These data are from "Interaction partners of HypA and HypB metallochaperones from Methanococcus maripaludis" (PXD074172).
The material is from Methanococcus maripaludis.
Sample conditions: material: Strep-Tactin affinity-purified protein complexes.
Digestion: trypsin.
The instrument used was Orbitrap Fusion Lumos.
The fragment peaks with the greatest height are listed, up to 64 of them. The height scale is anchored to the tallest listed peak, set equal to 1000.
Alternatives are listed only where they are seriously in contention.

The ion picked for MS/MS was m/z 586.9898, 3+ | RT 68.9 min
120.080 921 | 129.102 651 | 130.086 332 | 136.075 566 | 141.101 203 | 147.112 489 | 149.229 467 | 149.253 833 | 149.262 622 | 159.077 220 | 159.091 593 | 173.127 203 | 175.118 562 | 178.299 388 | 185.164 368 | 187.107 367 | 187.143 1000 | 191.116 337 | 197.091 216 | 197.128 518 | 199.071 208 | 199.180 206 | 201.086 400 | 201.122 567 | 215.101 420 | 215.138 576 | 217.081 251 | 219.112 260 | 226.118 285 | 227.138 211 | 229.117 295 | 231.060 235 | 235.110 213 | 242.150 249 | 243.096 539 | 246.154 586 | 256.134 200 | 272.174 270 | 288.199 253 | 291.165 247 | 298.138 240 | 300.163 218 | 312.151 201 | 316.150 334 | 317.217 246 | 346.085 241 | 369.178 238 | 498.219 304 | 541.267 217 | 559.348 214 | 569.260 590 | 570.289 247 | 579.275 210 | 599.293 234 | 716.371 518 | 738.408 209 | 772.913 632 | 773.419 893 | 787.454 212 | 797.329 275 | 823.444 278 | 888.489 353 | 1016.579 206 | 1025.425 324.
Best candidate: LTLWNDKTDLIEGLK, 0.99
Mods: none
Mass error: -5.0 ppm
Explained intensity: 32%
Bonds covered: 9 of 14
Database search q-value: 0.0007
Precursor neutral mass: 1757.948 Da
Residues the ladder does not order: W4-D6, D9-L10, I11-E12, G13-L14
Fragment matches: 147.112 (y1); 317.217 (y3); 559.348 (y5); 787.454 (y7); 888.489 (y8); 1016.579 (y9); 716.371 (y12²⁺); 772.913 (y13²⁺); 823.444 (y14²⁺); 215.138 (b2); 129.102 (y1-H2O); 130.086 (y1-NH3); 197.128 (b2-H2O); 187.143 (a2); 159.091 (immonium W); 773.419 (y13²⁺ M+1)